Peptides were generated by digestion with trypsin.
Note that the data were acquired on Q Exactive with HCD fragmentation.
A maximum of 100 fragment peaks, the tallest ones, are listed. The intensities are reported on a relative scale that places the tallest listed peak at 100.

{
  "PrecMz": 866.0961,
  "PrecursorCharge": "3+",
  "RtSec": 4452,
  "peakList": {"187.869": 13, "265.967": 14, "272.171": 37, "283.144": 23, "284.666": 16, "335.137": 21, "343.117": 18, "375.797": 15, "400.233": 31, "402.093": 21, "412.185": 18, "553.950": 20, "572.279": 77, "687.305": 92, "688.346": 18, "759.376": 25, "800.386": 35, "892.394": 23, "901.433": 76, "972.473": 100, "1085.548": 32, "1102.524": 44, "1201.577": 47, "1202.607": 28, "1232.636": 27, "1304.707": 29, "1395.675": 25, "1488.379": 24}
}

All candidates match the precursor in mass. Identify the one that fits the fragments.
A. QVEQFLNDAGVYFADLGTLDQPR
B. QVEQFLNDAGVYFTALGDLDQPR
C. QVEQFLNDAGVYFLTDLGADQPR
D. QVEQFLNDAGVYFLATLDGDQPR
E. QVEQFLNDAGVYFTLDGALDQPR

Option D. Matching b and y ions: 7 for A, 8 for B, 8 for C, 12 for D and 7 for E.

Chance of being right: 0.99
Fragment annotation:
y2 +PR 272.17
y3 +Q 400.23
y5 +GD 572.28
y6 +D 687.31
y7 +L 800.39
y8 +T 901.43
y9 +A 972.47
y10 +L 1085.55
y11 +F 1232.64
y12 +Y 1395.68
b10 1102.52
b11 +V 1201.58